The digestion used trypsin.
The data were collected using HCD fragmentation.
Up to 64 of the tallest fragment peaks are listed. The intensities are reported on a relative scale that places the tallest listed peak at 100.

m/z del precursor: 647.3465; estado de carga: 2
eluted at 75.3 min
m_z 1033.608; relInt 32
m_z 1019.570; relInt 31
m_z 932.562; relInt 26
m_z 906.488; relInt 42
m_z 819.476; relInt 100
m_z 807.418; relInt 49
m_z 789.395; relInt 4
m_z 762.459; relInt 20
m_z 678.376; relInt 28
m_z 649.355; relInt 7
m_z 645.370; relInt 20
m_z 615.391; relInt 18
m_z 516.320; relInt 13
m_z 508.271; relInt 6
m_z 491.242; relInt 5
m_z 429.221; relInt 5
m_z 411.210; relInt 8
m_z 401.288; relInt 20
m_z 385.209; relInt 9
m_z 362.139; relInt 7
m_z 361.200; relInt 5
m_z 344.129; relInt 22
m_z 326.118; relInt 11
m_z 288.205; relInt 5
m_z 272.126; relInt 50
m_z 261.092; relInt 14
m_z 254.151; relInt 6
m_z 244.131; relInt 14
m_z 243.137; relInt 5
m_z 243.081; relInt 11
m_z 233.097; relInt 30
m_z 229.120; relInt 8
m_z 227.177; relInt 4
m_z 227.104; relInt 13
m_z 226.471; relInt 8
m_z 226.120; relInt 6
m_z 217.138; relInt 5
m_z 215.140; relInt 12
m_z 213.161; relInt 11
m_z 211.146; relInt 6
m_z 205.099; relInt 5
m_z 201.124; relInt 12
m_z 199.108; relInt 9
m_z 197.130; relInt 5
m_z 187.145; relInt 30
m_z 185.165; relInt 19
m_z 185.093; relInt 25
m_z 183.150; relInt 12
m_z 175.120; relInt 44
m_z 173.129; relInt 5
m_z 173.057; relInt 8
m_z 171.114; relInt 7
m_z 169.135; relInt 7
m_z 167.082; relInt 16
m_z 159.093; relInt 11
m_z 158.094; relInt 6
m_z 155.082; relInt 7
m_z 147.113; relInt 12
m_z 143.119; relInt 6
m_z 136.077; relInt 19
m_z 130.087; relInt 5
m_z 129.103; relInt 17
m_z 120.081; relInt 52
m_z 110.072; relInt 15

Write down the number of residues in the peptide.
11 residues in total.

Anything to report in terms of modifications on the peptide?
The answer is no.

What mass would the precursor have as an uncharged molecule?
Result 1292.678 Da; calc: (m/z − 1.00728) × 2.

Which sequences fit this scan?
EMTLGFVDLLR [0.99]

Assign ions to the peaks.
{"819.476": "y7+", "120.081": "imm F", "175.120": "y1+", "1033.608": "y9+", "187.145": "int(TL-CO)", "233.097": "a2+", "932.562": "y8+", "344.129": "b3-H2O+", "762.459": "y6+", "401.288": "y3+", "615.391": "y5+", "261.092": "b2+", "516.320": "y4+", "215.140": "int(TL)", "201.124": "int(DL-CO)", "243.081": "b2-H2O+", "229.120": "int(DL)", "362.139": "b3+", "171.114": "int(LG)", "158.094": "y1-NH3+", "143.119": "int(LG-CO)", "288.205": "y2+", "197.130": "int(TL-H2O)", "205.099": "int(GF)", "227.177": "int(LL)"}